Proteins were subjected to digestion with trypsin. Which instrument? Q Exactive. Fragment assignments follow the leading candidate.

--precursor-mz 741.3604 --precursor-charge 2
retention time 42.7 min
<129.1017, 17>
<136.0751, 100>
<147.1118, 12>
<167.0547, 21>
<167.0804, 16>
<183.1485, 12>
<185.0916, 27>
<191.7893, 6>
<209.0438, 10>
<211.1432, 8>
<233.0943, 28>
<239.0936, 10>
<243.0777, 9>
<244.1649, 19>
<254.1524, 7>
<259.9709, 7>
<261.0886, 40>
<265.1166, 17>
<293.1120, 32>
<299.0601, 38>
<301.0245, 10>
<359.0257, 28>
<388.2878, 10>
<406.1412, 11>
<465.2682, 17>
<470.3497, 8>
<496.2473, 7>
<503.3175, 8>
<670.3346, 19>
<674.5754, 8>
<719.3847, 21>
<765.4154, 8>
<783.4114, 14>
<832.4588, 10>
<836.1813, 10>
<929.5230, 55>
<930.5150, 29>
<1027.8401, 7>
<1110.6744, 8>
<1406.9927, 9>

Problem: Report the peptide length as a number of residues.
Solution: 12 residues.

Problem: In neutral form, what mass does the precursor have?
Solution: Multiplying (m/z − 1.00728) by 2 gives a neutral mass of 1480.706 Da.

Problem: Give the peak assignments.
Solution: 147.11 (y1); 388.29 (y3); 503.32 (y4); 719.38 (y6); 832.46 (y7); 929.52 (y8); 465.27 (y8++); 261.09 (b2); 129.10 (y1-H2O); 243.08 (b2-H2O); 406.14 (b3-H2O); 233.09 (a2); 183.15 (internal PI-CO); 211.14 (internal PI); 265.12 (internal YE-CO); 293.11 (internal YE); 670.33 (internal PISEDK); 136.08 (imm(Y))

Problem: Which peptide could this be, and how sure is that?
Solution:
1. EMYEPISEDKLK: 0.99

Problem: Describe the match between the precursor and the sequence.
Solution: The theoretical value, m/z 741.3632, yields a relative error of -3.8 ppm.

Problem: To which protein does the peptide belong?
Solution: Glutamate synthase [NADPH] small chain (gltD, A0A0K2GGQ9), residues 29 to 40.